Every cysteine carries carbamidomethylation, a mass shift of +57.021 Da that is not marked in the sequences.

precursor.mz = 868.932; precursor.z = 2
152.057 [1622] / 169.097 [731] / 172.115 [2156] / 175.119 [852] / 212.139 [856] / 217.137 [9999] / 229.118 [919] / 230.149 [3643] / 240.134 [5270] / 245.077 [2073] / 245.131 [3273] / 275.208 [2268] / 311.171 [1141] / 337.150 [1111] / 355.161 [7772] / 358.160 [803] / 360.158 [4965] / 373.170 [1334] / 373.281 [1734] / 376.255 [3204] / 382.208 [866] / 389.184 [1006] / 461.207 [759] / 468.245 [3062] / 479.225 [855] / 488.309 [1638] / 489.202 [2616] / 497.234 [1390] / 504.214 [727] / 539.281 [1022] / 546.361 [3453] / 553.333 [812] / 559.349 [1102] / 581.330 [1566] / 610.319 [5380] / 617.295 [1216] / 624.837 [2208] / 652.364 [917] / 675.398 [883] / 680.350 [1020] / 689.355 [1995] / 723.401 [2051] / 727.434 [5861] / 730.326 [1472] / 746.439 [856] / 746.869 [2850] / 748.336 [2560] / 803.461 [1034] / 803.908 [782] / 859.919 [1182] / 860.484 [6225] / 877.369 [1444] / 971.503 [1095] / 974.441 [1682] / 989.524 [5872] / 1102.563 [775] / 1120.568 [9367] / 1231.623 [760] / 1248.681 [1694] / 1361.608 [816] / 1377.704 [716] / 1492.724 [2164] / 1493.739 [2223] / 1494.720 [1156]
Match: MIDEKMEGGAEGLTKK [almost certain]
Modifications: none; Elemental formula: C72H125N19O26S2; Monoisotopic mass: 1735.8485 Da; Observed mass: 1735.849 Da
Peak labels:
152.057 [1622] [n/a] / 169.097 [731] [n/a] / 172.115 [2156] [n/a] / 175.119 [852] [n/a] / 212.139 [856] [internal-TK-H2O] / 217.137 [9999] [a2] / 229.118 [919] [internal-ID] / 230.149 [3643] [internal-TK] / 240.134 [5270] [n/a] / 245.077 [2073] [internal-DE] / 245.131 [3273] [b2] / 275.208 [2268] [y2] / 311.171 [1141] [n/a] / 337.150 [1111] [n/a] / 355.161 [7772] [internal-DEK-H2O] / 358.160 [803] [internal-IDE] / 360.158 [4965] [b3] / 373.170 [1334] [internal-DEK] / 373.281 [1734] [n/a] / 376.255 [3204] [y3] / 382.208 [866] [n/a] / 389.184 [1006] [internal-EKM] / 461.207 [759] [a4] / 468.245 [3062] [n/a] / 479.225 [855] [n/a] / 488.309 [1638] [n/a] / 489.202 [2616] [b4] / 497.234 [1390] [n/a] / 504.214 [727] [internal-DEKM] / 539.281 [1022] [n/a] / 546.361 [3453] [y5] / 553.333 [812] [n/a] / 559.349 [1102] [n/a] / 581.330 [1566] [n/a] / 610.319 [5380] [n/a] / 617.295 [1216] [b5] / 624.837 [2208] [y12++] / 652.364 [917] [n/a] / 675.398 [883] [y6] / 680.350 [1020] [y13-H2O++] / 689.355 [1995] [y13++] / 723.401 [2051] [n/a] / 727.434 [5861] [n/a] / 730.326 [1472] [b6-H2O] / 746.439 [856] [y7] / 746.869 [2850] [y14++] / 748.336 [2560] [b6] / 803.461 [1034] [y8] / 803.908 [782] [n/a] / 859.919 [1182] [prec-H2O++] / 860.484 [6225] [y9] / 877.369 [1444] [n/a] / 971.503 [1095] [n/a] / 974.441 [1682] [n/a] / 989.524 [5872] [y10] / 1102.563 [775] [y11-H2O] / 1120.568 [9367] [y11] / 1231.623 [760] [n/a] / 1248.681 [1694] [n/a] / 1361.608 [816] [b13] / 1377.704 [716] [y13] / 1492.724 [2164] [y14] / 1493.739 [2223] [y14 iso1] / 1494.720 [1156] [n/a]

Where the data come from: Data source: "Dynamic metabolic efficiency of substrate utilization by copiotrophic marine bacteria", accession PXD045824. The study's record names Alteromonas macleodii and Ruegeria pomeroyi DSS-3. Sample details: strain: DSS-3; material: cells; medium: glucose + acetate. The sample was digested using trypsin. Data acquired on Orbitrap Fusion.